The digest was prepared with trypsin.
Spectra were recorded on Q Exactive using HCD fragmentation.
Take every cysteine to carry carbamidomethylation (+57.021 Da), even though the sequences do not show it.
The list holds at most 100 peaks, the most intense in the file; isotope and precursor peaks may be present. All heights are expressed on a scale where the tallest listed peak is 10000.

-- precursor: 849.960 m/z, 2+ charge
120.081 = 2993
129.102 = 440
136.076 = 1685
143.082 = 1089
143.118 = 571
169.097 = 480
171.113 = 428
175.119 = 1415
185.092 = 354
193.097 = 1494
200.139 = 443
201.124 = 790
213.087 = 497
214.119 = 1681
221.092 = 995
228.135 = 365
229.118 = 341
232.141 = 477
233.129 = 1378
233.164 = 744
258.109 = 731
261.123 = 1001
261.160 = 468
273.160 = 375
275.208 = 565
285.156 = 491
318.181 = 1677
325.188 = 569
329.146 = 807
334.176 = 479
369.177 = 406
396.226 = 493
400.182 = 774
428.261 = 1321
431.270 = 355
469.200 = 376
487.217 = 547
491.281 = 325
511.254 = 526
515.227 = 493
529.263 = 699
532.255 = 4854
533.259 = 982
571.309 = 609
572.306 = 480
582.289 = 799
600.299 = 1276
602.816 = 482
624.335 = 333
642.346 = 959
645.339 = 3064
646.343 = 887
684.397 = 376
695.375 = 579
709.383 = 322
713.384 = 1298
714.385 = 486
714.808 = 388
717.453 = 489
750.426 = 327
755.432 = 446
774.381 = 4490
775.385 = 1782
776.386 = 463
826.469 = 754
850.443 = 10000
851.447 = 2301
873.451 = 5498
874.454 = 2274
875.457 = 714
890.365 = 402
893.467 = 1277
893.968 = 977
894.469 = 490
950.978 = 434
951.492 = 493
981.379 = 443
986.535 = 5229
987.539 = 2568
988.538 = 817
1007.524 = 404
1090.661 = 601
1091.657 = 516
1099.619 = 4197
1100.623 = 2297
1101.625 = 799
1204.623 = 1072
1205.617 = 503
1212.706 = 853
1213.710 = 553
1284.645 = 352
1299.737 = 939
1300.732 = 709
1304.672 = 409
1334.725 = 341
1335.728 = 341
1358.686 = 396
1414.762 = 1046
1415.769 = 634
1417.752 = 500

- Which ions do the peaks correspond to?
  b2+ at 143.08, y1+ at 175.12, int. SL at 201.12, b3+ at 214.12, int. VE at 229.12, int. AAD at 258.11, b4+ at 285.16, int. AAAD at 329.15, b5+ at 400.18, b6-H2O+ at 469.20, b6+ at 487.22, y4-NH3+ at 515.23, y4+ at 532.26, y4+ iso1 at 533.26, a7+ at 572.31, b7-H2O+ at 582.29, b7+ at 600.30, y5+ at 645.34, y5+ iso1 at 646.34, b8-H2O+ at 695.38, b8+ at 713.38, b8+ iso1 at 714.39, y6+ at 774.38, y6+ iso1 at 775.39, y6+ iso2 at 776.39, b9+ at 826.47, y7+ at 873.45, y7+ iso1 at 874.45, y7+ iso2 at 875.46, y8+ at 986.54, y8+ iso1 at 987.54, y8+ iso2 at 988.54, y9+ at 1099.62, y9+ iso1 at 1100.62, y9+ iso2 at 1101.63, y10+ at 1212.71, y10+ iso1 at 1213.71, y11+ at 1299.74, y11+ iso1 at 1300.73, y12+ at 1414.76, y12+ iso1 at 1415.77

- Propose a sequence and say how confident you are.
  {"AAAADSLLLVELPMER": "very strong"}